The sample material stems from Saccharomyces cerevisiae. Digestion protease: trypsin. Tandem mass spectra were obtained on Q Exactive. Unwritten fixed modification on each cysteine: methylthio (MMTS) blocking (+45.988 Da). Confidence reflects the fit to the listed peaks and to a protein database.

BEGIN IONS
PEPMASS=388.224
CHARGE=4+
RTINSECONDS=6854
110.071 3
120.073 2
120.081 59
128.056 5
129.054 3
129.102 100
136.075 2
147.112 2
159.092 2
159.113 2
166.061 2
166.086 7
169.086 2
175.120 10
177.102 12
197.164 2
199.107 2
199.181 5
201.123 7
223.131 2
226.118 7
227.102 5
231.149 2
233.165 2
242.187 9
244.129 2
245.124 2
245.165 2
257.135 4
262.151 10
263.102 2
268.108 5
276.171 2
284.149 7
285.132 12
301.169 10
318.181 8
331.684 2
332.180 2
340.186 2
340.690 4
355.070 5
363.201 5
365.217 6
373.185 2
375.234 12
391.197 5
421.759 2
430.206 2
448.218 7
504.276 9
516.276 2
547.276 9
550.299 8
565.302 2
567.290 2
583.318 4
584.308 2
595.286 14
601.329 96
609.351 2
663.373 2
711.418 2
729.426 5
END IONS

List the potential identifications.
GFKDFLLKPELSR 0.99

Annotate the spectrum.
601.33: y5
120.08: Imm-F
595.29: b5
177.10: a2
375.23: y3
301.17: y5++
175.12: y1
262.15: y2
242.19: LK internal
504.28: y4
448.22: b4
201.12: LS internal
365.22: y6++
729.43: y6
391.20: FKD internal
227.10: PE internal
583.32: y5-H2O
567.29: a5
199.11: PE-CO internal
263.10: DF internal
340.19: PEL internal
584.31: y5-NH3
711.42: y6-H2O
244.13: y4-NH3++
421.76: y7++
430.21: b4-H2O
609.35: y10++
245.12: y2-NH3
276.17: FK internal